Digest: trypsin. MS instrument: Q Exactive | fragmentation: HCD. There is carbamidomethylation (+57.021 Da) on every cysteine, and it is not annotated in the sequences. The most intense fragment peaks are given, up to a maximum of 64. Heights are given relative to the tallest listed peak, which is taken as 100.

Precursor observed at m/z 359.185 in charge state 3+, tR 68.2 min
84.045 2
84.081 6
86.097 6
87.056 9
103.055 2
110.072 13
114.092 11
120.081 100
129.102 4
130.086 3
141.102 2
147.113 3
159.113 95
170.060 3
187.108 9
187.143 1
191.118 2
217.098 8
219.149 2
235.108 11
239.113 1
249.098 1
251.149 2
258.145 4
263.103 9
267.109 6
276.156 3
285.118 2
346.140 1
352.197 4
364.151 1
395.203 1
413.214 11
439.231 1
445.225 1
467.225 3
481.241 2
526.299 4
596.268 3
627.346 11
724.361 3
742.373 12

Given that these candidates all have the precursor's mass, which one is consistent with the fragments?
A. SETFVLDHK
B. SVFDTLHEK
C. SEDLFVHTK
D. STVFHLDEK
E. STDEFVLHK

B, that is, SVFDTLHEK.

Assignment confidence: firm, 99%
Ion assignments: 84.045 = E-H2O immonium, 84.081 = K-NH3 immonium, 86.097 = L/I immonium, 110.072 = H immonium, 120.081 = F immonium, 129.102 = y1-H2O+, 130.086 = y1-NH3+, 147.113 = y1+, 159.113 = a2+, 187.108 = b2+, 235.108 = FD-CO internal, 239.113 = HE-CO internal, 249.098 = HE-H2O internal, 251.149 = LH internal, 258.145 = y2-H2O+, 263.103 = FD internal, 267.109 = HE internal, 276.156 = y2+, 346.140 = FDT-H2O internal, 352.197 = TLH internal, 364.151 = FDT internal, 395.203 = y3-H2O+, 413.214 = y3+, 445.225 = y7++, 467.225 = DTLH internal, 481.241 = TLHE internal, 526.299 = y4+, 627.346 = y5+, 724.361 = y6-H2O+, 742.373 = y6+